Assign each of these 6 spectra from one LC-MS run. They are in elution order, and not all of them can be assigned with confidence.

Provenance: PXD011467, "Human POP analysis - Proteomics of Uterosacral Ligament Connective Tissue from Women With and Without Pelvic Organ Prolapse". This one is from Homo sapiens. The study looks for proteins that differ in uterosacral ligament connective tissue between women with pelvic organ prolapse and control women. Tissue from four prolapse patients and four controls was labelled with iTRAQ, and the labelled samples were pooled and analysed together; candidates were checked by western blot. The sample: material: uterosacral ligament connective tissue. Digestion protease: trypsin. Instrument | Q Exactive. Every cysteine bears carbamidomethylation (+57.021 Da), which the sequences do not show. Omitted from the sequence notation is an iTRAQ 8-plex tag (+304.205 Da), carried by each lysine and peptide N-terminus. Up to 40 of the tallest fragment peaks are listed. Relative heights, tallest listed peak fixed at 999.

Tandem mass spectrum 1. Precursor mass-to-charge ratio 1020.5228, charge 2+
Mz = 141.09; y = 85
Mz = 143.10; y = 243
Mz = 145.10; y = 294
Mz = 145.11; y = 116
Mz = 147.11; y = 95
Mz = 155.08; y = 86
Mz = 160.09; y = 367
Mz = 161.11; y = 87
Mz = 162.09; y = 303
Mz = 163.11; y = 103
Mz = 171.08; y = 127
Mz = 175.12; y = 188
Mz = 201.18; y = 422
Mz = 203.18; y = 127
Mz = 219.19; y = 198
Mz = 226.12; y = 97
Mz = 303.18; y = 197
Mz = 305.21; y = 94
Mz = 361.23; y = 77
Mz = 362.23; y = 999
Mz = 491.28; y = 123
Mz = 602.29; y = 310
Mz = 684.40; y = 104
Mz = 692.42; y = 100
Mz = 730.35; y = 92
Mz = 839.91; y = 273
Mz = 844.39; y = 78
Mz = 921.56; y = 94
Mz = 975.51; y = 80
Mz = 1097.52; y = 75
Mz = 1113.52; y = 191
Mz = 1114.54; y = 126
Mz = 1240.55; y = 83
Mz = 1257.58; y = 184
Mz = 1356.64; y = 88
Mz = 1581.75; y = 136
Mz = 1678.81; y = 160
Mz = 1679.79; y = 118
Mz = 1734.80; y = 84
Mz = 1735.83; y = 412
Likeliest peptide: GPPGAVGSP[Oxidation]GVNGAP[Oxidation]GEAGR (confidence 70%)
Precursor neutral mass: 2039.031 Da
Fragment ions: 362.23 [b(1)], 602.29 [y(6)], 839.91 [y(19)++], 303.18 [y(3)], 1113.52 [y(12)], 175.12 [y(1)], 1257.58 [y(14)], 1678.81 [y(19)], 1581.75 [y(18)], 171.08 [internal P[Oxidation]G], 684.40 [b(5)], 226.12 [internal PGA], 305.21 [intact tag], 730.35 [y(8)], 1356.64 [y(15)], 155.08 [internal PG], 1240.55 [y(14)-NH3], 844.39 [y(9)]

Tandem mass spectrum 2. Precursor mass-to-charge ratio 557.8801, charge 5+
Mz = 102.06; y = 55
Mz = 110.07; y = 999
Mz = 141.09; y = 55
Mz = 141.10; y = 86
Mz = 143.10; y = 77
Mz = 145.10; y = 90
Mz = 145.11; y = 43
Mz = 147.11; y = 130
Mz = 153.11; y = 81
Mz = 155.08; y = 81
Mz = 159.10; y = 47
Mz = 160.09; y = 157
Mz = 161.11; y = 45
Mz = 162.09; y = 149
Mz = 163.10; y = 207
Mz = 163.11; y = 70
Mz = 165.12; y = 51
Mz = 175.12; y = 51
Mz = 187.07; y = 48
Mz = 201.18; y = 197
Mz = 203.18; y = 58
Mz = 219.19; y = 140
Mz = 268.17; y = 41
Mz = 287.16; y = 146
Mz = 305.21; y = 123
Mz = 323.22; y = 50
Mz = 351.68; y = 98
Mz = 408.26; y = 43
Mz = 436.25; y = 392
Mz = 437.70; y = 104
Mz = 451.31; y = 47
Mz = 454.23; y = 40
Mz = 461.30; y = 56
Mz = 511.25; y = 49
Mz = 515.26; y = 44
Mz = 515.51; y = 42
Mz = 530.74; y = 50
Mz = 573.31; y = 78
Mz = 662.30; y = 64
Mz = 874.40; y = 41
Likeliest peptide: MHEGDEGPGHHHKPGLGEGTP via the M+1 peak (confidence 60%)
Precursor neutral mass: 2784.364 Da (M+1 peak)
Fragment ions: 110.07 [immonium H], 436.25 [b(1)], 287.16 [b(2)++], 305.21 [intact tag], 437.70 [b(5)++], 351.68 [b(3)++], 155.08 [internal GP], 573.31 [b(2)], 102.06 [immonium E], 530.74 [b(7)++], 511.25 [internal PGLGEG], 187.07 [internal EG], 268.17 [internal PGL], 874.40 [b(5)], 454.23 [internal PGLGE]

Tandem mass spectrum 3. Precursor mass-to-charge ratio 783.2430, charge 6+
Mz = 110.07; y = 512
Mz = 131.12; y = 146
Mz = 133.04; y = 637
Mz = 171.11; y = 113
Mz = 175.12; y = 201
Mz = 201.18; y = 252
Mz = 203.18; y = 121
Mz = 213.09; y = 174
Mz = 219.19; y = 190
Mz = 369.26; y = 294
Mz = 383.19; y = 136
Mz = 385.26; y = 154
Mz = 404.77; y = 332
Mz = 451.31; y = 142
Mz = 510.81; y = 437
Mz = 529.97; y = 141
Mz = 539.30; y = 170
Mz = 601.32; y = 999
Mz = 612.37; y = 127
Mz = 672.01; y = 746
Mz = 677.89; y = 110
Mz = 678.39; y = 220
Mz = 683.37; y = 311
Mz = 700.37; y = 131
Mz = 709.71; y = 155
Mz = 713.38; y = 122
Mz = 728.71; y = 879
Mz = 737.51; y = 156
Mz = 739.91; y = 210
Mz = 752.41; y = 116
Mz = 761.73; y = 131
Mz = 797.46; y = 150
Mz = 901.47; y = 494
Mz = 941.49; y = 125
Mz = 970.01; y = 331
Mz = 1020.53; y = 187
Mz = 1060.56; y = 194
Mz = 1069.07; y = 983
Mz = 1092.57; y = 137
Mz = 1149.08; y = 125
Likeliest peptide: KAPDAGGCLHADPDLGVLCPTGCQLQEALLQQERPIR via the M+2 peak (confidence 99%)
Calculated monoisotopic mass: 4691.4196 Da; Protein: Fibrinogen beta chain (FGB, P02675); Precursor neutral mass: 4693.414 Da (M+2 peak)
Fragment ions: 601.32 [b(12)+++], 1069.07 [y(18)++], 728.71 [b(16)+++], 672.01 [b(14)+++], 133.04 [immonium C(cam)], 110.07 [immonium H], 901.47 [b(12)++], 510.81 [b(4)++], 404.77 [b(2)++], 970.01 [y(16)++], 683.37 [b(8)++], 369.26 [b(1)++], 739.91 [b(9)++], 175.12 [y(1)], 1060.56 [y(18)-NH3++], 1020.53 [y(17)++], 213.09 [internal PD], 539.30 [b(10)+++], 737.51 [b(1)], 709.71 [b(15)+++], 385.26 [y(3)], 797.46 [y(13)++], 1092.57 [b(16)++], 383.19 [internal PDLG], 761.73 [b(17)+++], 612.37 [y(10)++], 941.49 [y(15)++], 1149.08 [y(19)++], 171.11 [internal LG]

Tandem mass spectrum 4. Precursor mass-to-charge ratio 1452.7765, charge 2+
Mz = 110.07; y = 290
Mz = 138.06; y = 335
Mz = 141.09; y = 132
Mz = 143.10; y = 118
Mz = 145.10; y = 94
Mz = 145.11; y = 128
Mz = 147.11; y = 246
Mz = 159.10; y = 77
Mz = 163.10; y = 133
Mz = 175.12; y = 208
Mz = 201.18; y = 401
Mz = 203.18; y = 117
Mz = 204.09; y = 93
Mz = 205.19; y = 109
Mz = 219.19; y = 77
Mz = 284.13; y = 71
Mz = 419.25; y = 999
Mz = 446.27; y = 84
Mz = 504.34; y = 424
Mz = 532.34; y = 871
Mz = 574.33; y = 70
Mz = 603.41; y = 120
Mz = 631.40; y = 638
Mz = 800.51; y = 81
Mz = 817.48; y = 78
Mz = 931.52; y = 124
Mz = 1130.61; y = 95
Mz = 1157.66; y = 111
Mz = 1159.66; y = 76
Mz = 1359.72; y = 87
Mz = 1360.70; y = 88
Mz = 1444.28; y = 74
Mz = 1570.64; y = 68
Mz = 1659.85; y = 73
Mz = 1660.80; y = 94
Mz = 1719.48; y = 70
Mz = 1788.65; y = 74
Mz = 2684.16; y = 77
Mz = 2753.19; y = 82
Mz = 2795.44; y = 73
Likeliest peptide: NLVWNAGALHYSDEVEIIQGLTR via the M+2 peak (confidence 99%)
Calculated monoisotopic mass: 2901.5292 Da; Protein: Collagen alpha-1(VI) chain (COL6A1, P12109); Precursor neutral mass: 2903.538 Da (M+2 peak)
Fragment ions: 419.25 [b(1)], 532.34 [b(2)], 631.40 [b(3)], 504.34 [a(2)], 110.07 [immonium H], 175.12 [y(1)], 931.52 [b(5)], 603.41 [a(3)], 1157.66 [y(10)], 1130.61 [b(8)], 1359.72 [y(12)], 446.27 [y(4)], 800.51 [y(7)], 817.48 [b(4)], 1659.85 [y(14)], 574.33 [y(5)]

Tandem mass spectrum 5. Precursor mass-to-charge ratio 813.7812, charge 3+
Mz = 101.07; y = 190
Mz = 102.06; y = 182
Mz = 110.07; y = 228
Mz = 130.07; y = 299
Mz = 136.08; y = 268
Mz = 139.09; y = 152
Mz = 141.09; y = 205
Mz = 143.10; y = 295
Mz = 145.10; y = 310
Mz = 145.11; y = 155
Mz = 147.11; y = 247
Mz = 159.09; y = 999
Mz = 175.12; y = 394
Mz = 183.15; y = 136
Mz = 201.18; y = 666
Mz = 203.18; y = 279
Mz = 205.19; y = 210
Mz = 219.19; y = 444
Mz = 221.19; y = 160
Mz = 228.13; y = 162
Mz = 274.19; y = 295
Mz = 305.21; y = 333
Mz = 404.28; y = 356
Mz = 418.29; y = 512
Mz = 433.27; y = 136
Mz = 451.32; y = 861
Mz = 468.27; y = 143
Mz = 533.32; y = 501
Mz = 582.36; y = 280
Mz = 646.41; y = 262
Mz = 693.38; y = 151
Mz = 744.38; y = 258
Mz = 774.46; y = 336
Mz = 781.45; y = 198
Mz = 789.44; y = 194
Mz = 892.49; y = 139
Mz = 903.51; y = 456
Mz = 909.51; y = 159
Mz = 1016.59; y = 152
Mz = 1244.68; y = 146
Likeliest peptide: LDLQEINNWVQAQMK via the M+1 peak (confidence 99%)
Calculated monoisotopic mass: 2437.3249 Da; Protein: Pigment epithelium-derived factor (SERPINF1, P36955); Precursor neutral mass: 2438.322 Da (M+1 peak)
Fragment ions: 159.09 [immonium W], 451.32 [y(1)], 418.29 [b(1)], 533.32 [b(2)], 903.51 [b(5)], 774.46 [b(4)], 305.21 [intact tag], 582.36 [y(2)], 646.41 [b(3)], 781.45 [y(4)], 101.07 [immonium Q], 102.06 [immonium E], 228.13 [internal IN], 909.51 [y(5)], 1016.59 [b(6)], 693.38 [y(3)-NH3], 1244.68 [b(8)], 892.49 [y(5)-NH3]

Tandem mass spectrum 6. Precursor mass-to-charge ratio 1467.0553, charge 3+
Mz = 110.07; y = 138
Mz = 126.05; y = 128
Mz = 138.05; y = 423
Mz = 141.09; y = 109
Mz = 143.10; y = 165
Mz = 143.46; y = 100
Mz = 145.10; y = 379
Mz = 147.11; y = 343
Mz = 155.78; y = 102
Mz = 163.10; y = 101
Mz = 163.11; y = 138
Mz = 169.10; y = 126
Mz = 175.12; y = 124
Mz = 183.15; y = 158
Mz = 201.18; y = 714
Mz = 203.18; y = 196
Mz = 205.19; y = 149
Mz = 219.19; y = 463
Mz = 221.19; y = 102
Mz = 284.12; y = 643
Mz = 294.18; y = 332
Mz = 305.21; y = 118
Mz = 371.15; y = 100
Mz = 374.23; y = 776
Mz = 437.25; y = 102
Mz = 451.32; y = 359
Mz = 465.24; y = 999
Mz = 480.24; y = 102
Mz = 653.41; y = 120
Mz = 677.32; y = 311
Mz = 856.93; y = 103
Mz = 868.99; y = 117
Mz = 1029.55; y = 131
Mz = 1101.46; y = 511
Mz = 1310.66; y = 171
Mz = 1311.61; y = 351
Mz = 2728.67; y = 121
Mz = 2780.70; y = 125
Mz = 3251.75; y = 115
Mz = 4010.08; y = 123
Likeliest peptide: CPDYTCPITFSSPADITILLDGSASVGSHNFDTTK via the M+3 peak (confidence 60%)
Precursor neutral mass: 4398.144 Da (M+3 peak)
Fragment ions: 465.24 [b(1)], 284.12 [internal PAD], 1101.46 [b(6)], 451.32 [y(1)], 1311.61 [b(8)], 677.32 [b(3)], 1310.66 [y(9)], 110.07 [immonium H], 1029.55 [y(6)], 653.41 [y(3)], 305.21 [intact tag], 437.25 [a(1)], 371.15 [internal SPAD]